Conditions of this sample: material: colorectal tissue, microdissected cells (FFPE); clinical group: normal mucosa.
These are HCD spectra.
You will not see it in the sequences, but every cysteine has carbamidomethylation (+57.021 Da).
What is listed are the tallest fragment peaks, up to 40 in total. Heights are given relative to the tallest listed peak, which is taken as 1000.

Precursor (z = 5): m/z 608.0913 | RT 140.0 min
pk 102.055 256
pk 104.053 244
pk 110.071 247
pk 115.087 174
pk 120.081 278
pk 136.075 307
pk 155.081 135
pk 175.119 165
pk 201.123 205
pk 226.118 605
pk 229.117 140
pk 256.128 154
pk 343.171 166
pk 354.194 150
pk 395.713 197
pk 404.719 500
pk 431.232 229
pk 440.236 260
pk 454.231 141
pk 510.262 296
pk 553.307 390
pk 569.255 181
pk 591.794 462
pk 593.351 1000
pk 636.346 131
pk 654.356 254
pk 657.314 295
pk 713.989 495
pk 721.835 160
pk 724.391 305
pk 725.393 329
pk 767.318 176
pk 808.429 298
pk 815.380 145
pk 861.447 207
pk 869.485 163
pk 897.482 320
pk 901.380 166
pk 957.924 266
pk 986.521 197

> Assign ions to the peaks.
175.12 [y1 +R]; 593.35 [y5]; 724.39 [y6 +M]; 861.45 [y7 +H]; 431.23 [y7(2+)]; 510.26 [y9(2+) +SA]; 591.79 [y10(2+) +Y]; 657.31 [y11(2+) +M]; 721.84 [y12(2+) +E]; 901.38 [y15(2+) +DDE]; 957.92 [y16(2+) +L]; 713.99 [y18(3+) +PQ]; 343.17 [b3 +DRA]; 553.31 [b5 +PL]; 654.36 [b6 +T]; 725.39 [b7 +A]; 897.48 [b9 +TA]; 636.35 [b6-H2O]; 354.19 [b7-H2O(2+)]; 808.43 [b8-H2O]; 404.72 [b8-H2O(2+)]; 440.24 [b9-H2O(2+)]; 869.49 [a9]; 201.12 [int LD-CO]; 226.12 [int PQ]; 229.12 [int LD]; 454.23 [int PQLD]; 569.26 [int PQLDD]; 102.06 [E immonium]; 104.05 [M immonium]; 110.07 [H immonium]; 136.08 [Y immonium]

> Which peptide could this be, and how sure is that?
DRAPLTATAPQLDDEEMYSAHMPAHLR
Posterior probability: 99%

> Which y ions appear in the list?
y1, y5, y6, y7, y9, y10, y11, y12, y15, y16 and y18.

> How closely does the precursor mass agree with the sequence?
Compared with the calculated m/z (608.0919), the error amounts to -0.9 ppm.

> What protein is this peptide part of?
Marginal zone B- and B1-cell-specific protein (MZB1, Q8WU39), residues 23 to 49.

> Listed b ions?
b3, b5, b6, b7 and b9.